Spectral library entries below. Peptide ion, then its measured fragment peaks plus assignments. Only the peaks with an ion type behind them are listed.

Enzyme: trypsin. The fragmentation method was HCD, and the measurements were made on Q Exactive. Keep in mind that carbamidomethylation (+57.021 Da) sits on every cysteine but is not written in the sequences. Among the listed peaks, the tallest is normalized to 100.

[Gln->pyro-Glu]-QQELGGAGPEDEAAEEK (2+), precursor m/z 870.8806
102.056  3 E immonium
129.067  3 int GA
129.102  3 y1-H2O+
130.087  2 y1-NH3+
147.113  9 y1+
212.104  9 a2+
228.134  2 int LGG
240.098  53 b2+
258.145  6 y2-H2O+
276.157  13 y2+
341.147  11 a3+
352.113  8 b3-NH3+
357.179  2 int ELGG
369.141  100 b3+
387.189  9 y3-H2O+
405.198  7 y3+
454.230  8 a4+
464.213  10 b4-H2O+
471.170  2 int PEDE
476.237  16 y4+
482.226  21 b4+
509.222  8 y9++
521.237  6 b5-H2O+
539.246  25 b5+
547.275  13 y5+
578.259  3 b6-H2O+
579.243  2 b6-NH3+
596.268  29 b6+
667.303  10 b7+
676.315  9 y6+
686.813  3 y14++
791.337  11 y7+
861.879  6 precursor-H2O++
1017.436  39 y9+
1056.443  3 y10-H2O+
1074.460  84 y10+
1145.500  16 y11+
1202.515  27 y12+
1259.541  51 y13+
Reliability: 99%